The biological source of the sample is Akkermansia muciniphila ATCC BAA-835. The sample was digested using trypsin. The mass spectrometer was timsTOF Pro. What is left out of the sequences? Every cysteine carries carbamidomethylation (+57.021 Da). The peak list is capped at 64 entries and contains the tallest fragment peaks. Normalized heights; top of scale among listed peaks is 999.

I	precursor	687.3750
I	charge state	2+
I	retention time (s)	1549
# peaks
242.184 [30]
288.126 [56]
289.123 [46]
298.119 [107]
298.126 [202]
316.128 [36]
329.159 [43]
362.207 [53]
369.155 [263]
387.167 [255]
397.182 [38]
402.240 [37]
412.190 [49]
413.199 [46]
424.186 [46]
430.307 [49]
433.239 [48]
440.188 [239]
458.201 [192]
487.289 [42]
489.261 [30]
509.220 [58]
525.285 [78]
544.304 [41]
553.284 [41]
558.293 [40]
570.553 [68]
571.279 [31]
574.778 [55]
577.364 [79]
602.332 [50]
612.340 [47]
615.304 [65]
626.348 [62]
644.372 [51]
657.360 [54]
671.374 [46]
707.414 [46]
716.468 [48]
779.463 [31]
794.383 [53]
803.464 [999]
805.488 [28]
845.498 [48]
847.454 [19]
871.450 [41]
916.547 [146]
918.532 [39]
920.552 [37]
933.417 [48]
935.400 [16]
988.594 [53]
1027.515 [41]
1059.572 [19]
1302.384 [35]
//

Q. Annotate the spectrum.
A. 430.307 (y4) | 577.364 (y5) | 803.464 (y7) | 402.240 (y7++) | 916.547 (y8) | 316.128 (b2) | 387.167 (b3) | 458.201 (b4) | 571.279 (b5) | 242.184 (y2-H2O) | 298.119 (b2-H2O) | 369.155 (b3-H2O) | 440.188 (b4-H2O) | 553.284 (b5-H2O) | 329.159 (int(WAA)) | 657.360 (int(PEFLGL))

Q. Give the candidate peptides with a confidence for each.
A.
#1 EWAAIPEFLGLK (very high)

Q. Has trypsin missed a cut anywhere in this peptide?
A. No missed cleavages.

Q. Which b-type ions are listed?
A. b2, b3, b4 and b5.

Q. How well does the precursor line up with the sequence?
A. Against the calculated m/z of 687.3768, the error is -2.6 ppm.